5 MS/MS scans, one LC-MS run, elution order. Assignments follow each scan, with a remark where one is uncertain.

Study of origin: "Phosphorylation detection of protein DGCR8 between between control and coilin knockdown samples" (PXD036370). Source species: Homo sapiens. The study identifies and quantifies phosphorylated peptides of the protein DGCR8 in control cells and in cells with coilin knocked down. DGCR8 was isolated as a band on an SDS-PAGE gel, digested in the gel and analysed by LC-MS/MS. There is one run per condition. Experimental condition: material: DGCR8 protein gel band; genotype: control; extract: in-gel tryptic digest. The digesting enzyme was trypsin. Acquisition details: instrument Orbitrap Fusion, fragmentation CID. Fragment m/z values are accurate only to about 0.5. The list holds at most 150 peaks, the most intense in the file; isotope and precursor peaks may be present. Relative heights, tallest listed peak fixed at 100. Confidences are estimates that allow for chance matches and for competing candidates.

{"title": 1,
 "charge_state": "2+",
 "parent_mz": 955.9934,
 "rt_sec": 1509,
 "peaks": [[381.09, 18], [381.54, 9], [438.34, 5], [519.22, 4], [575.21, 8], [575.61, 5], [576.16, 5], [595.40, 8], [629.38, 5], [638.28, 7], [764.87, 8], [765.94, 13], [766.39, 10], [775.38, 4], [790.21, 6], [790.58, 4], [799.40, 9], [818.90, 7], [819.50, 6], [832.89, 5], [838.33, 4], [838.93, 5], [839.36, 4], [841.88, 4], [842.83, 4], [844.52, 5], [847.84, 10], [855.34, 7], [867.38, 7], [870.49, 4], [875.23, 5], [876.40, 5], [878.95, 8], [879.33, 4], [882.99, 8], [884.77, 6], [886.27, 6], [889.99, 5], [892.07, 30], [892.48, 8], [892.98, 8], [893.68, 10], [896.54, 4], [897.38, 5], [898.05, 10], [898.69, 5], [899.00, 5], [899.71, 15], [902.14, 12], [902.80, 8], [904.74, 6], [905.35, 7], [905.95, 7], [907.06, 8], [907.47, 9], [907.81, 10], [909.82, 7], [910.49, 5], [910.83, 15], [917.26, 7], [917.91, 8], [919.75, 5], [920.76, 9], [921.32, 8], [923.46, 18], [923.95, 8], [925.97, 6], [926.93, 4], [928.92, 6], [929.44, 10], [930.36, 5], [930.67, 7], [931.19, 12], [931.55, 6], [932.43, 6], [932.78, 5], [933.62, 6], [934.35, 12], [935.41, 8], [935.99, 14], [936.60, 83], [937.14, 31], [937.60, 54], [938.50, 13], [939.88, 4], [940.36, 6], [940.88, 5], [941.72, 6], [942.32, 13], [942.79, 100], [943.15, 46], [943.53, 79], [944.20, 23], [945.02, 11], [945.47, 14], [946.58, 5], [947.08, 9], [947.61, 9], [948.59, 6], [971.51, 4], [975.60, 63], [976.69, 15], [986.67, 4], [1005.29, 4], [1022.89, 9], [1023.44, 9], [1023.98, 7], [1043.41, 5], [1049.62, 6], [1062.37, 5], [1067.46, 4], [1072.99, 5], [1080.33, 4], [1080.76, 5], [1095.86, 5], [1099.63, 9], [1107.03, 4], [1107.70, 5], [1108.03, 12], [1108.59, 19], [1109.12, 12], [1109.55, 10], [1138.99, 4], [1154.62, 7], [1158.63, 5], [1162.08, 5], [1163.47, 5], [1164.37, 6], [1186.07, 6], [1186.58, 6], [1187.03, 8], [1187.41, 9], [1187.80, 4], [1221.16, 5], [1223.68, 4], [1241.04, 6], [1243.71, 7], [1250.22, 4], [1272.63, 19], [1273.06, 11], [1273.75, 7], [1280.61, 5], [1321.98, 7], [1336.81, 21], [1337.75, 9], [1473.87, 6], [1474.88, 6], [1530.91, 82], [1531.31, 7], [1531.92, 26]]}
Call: KHDPPLSSIPC[+47.9847]LHYKK
Confidence: good
Ions assigned: y3 (438.34), y7 (936.60), y8 (1049.62), y11 (1336.81), y13 (1530.91), y13++ (765.94), y15++ (892.07), b9 (975.60), b13 (1473.87), b8-H2O (844.52), b15++ or y15-H2O++ (882.99), precursor-H2O++ (947.08), b9 13C (976.69), y11 13C (1337.75), b13 13C (1474.88)

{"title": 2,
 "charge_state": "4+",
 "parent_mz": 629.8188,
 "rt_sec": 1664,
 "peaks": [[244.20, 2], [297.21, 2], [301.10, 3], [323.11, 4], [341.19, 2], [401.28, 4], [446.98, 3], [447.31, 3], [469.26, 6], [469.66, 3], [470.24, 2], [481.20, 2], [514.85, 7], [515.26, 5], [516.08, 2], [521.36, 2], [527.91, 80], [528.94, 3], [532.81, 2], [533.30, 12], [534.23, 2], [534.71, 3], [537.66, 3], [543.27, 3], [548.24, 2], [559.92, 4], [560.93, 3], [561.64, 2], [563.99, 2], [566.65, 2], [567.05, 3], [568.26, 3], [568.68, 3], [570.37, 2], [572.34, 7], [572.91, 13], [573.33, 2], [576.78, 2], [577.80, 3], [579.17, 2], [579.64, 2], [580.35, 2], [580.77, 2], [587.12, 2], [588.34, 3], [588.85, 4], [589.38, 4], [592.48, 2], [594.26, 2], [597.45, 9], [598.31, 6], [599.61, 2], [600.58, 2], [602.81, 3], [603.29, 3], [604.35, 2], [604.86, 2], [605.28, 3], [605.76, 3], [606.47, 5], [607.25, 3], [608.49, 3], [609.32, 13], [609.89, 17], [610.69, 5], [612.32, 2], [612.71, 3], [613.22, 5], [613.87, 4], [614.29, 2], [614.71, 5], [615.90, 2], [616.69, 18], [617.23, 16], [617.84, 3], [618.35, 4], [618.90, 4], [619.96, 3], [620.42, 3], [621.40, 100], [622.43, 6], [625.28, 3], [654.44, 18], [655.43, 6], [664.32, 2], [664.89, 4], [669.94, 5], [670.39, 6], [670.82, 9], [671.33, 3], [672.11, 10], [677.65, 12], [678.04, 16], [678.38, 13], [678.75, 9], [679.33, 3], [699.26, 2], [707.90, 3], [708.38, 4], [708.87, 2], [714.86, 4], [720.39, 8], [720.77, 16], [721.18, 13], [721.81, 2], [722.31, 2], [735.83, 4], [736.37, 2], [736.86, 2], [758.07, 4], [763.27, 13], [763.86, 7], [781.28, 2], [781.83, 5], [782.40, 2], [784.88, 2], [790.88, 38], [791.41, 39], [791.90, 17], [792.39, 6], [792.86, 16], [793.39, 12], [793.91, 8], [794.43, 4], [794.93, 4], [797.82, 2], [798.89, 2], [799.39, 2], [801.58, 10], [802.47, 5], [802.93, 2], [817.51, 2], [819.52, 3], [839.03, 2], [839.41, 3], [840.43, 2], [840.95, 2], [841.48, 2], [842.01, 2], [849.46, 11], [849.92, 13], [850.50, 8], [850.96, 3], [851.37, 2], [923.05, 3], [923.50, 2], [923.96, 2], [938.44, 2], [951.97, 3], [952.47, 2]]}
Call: QTQQRPTDM[+15.9949]SALN[+0.9840]NLFGPQKPK
Confidence: tentative
Other possibilities: QTQQRPTDM[+15.9949]SALNN[+0.9840]LFGPQKPK [speculative]; QTQQRPTDM[+15.9949]SALNNLFGPQ[+0.9840]KPK [speculative]
The peaks do not settle the modification site.
Ions assigned (best match): y2 (244.20), y5 (597.45), y6 (654.44), y7 (801.58), y20+++ (763.27), b21+++ (790.88), b15-H2O++ (849.46), y6 13C (655.43), y7 13C (802.47)

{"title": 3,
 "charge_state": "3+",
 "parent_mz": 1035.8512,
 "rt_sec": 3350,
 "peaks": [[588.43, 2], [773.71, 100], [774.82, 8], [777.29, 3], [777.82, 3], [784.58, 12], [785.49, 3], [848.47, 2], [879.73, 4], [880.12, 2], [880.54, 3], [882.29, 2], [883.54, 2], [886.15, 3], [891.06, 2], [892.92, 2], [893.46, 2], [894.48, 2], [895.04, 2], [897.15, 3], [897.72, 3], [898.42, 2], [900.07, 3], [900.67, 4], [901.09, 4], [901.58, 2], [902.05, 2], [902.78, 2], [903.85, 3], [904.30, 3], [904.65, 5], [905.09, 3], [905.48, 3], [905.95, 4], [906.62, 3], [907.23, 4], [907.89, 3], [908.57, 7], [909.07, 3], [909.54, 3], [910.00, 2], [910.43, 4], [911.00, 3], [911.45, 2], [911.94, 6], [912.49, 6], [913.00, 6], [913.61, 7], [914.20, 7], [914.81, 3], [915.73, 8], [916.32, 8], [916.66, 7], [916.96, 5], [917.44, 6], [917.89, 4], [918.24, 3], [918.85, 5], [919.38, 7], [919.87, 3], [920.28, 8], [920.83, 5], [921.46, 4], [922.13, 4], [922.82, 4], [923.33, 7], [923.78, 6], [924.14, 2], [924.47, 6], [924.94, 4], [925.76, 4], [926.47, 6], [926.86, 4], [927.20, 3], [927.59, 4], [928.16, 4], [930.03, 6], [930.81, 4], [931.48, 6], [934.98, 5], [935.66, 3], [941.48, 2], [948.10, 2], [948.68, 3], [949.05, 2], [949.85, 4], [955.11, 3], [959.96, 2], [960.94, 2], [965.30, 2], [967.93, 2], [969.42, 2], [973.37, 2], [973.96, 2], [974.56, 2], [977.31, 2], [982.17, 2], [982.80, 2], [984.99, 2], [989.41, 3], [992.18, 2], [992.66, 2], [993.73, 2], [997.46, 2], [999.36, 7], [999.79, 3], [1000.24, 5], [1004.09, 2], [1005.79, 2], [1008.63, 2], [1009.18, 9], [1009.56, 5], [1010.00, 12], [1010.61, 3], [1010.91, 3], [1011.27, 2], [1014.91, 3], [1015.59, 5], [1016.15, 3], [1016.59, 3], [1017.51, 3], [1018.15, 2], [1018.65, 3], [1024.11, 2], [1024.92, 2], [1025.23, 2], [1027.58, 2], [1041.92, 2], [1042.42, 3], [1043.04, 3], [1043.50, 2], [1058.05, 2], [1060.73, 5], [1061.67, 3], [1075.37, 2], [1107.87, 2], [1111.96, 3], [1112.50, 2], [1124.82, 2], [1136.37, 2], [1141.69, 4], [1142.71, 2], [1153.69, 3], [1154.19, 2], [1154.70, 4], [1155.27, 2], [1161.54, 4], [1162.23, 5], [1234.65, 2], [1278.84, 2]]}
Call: no confident match

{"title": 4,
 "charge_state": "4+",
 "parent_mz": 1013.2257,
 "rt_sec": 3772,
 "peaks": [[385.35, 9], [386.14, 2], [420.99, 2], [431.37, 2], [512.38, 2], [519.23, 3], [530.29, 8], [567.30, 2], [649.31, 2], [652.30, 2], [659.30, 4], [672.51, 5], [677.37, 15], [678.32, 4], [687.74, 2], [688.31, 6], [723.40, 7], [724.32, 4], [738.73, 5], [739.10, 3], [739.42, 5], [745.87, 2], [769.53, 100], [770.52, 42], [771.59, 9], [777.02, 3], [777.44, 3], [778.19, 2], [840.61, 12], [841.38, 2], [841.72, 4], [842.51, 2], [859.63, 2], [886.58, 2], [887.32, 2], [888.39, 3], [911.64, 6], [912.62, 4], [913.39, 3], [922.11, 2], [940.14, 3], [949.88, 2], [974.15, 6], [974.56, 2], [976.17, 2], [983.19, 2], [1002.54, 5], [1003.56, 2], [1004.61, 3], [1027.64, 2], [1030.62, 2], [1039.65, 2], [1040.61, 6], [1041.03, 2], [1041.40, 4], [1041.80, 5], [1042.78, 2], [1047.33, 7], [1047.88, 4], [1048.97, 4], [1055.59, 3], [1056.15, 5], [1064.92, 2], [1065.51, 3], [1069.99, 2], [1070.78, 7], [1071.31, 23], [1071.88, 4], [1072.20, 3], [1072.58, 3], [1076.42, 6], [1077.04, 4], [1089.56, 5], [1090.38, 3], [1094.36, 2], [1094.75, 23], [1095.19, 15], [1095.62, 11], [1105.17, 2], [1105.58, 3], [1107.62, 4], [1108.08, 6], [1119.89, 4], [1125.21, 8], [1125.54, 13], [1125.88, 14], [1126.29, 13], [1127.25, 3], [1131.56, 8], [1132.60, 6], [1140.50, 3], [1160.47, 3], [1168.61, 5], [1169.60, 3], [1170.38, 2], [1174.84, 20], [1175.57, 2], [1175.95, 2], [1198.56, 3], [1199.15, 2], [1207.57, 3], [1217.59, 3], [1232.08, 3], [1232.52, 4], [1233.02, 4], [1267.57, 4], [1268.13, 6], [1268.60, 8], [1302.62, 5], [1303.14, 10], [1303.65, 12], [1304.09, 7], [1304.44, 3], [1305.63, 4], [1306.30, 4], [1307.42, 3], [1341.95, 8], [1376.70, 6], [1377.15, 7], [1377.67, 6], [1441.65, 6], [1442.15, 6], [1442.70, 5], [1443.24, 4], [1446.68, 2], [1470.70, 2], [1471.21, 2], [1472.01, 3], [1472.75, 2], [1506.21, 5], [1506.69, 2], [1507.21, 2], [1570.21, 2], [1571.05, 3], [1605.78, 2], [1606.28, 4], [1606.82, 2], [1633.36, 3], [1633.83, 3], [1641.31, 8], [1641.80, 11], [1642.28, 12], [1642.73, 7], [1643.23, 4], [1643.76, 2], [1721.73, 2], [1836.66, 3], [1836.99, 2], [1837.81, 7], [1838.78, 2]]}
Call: SAELEFPLDEP[+15.9949]DSM[+15.9949]GADPGPPDEKDPLGAEAAPGALGQVK
Confidence: speculative
Other possibilities: SAELEFPLDEPDSM[+15.9949]GADP[+15.9949]GPPDEKDPLGAEAAPGALGQVK [speculative]
The peaks do not settle the modification site.
Ions assigned (best match): y4 (431.37), y7 (672.51), y8 (769.53), y8++ (385.35), y9 (840.61), y10 (911.64), y11 (1040.61), y23++ (1107.62), y34+++ (1125.54), b5 (530.29), b6 (677.37), b9 (1002.54), b10 (1131.56), b13 (1446.68), b16 (1721.73), b27++ (1441.65), b30++ (1570.21), b31++ (1605.78), b32++ (1641.31), b6 13C (678.32), y8 13C (770.52), y10 13C (912.62), b9 13C (1003.56), b10 13C (1132.60)

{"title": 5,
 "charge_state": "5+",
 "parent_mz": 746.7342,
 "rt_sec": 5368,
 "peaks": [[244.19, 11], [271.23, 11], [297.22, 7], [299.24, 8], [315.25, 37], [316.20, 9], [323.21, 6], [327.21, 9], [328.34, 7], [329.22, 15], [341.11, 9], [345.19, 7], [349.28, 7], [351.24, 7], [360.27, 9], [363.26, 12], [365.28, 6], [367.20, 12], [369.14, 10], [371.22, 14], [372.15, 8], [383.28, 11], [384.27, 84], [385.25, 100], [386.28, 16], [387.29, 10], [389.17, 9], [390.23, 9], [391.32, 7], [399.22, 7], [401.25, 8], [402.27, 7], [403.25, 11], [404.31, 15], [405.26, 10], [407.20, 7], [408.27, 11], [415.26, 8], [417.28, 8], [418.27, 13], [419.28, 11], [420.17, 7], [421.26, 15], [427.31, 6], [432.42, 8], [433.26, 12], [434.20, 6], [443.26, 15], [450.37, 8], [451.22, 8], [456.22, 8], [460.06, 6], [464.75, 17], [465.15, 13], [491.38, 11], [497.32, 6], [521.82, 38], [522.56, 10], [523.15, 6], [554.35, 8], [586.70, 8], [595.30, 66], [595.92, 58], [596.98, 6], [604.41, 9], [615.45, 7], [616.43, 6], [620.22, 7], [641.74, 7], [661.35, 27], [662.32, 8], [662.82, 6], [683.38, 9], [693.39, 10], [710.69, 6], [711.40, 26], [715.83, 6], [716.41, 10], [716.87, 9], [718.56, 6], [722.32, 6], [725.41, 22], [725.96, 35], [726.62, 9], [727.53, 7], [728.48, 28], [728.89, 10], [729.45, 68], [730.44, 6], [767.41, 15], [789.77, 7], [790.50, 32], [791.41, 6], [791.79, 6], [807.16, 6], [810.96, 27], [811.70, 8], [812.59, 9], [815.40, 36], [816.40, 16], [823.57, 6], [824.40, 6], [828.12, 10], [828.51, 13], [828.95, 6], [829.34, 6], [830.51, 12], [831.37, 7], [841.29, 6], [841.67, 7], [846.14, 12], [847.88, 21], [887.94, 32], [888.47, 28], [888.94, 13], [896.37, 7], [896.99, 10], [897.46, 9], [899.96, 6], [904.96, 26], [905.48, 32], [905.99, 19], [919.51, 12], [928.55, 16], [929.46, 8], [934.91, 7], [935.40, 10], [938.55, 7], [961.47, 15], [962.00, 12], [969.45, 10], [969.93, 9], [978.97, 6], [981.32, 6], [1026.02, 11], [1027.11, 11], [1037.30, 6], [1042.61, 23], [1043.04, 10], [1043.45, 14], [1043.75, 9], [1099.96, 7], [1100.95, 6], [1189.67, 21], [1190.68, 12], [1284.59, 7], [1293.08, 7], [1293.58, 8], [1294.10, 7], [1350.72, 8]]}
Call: DRVDEEALNFPYEDDFDNDVDALLEEGLC[+57.0215]AP[+15.9949]K
Confidence: speculative
Ions assigned: y4 (491.38), y5 (604.41), y6 (661.35), y7 (790.50), y8 (919.51), y15++ (830.51), y16++ (887.94), y17++ (961.47), b3 (371.22), b5 (615.45), b7 (815.40), b7++ (408.27), b8 (928.55), b9 (1042.61), b9++ (521.82), b10 (1189.67), b10++ (595.30), b12++ (725.41), b15++ (904.96), y6 13C (662.32), y7 13C (791.41), b7 13C (816.40), b8 13C (929.46), b10 13C (1190.68)